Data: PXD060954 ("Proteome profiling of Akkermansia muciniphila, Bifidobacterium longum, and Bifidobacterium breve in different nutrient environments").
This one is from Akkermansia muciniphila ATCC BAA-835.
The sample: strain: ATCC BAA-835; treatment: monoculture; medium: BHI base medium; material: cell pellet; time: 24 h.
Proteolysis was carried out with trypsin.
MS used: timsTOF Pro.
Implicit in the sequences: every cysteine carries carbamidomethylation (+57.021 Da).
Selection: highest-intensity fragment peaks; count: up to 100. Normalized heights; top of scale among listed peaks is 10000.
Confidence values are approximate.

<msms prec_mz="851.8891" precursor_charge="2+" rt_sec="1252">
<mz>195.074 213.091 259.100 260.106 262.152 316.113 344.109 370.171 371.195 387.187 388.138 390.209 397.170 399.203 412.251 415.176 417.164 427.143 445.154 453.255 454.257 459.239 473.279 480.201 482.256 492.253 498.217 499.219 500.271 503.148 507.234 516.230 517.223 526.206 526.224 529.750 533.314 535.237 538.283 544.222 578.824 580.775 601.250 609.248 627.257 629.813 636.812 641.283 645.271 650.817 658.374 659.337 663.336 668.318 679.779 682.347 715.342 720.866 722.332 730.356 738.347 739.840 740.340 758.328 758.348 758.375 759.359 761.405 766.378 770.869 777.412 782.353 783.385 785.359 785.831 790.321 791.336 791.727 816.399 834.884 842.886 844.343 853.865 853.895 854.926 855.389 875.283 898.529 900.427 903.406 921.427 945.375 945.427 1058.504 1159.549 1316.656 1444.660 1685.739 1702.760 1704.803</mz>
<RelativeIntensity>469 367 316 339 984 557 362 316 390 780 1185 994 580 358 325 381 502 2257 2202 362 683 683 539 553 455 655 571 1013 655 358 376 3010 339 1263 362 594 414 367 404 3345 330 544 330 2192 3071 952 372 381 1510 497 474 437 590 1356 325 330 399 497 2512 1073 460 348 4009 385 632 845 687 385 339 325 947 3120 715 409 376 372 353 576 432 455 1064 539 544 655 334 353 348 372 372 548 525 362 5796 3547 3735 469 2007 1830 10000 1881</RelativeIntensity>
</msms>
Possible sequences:
1. EEEGVTIYNMFQSR | 0.99
Calculated mass: 1701.7668 Da; Backbone bonds with an ion: 9 of 13; From protein: Uncharacterized protein (Amuc_1272, B2URL2); Protein's organism: Akkermansia muciniphila; Measured neutral mass: 1701.764 Da
Assignments: 262.152 is y2; 316.113 is int EEG; 387.187 is int EGVT; 388.138 is b3; 390.209 is y3; 427.143 is b4-H2O; 445.154 is b4; 516.230 is a5; 526.206 is b5-H2O; 529.750 is y8++; 544.222 is b5; 627.257 is b6-H2O; 629.813 is y10++; 645.271 is b6; 668.318 is y5; 730.356 is a7; 740.340 is b7-H2O; 758.348 is b7; 782.353 is y6; 842.886 is prec-H2O++; 903.406 is b8-H2O; 921.427 is b8; 945.427 is y7; 1058.504 is y8; 1159.549 is y9; 1702.760 is prec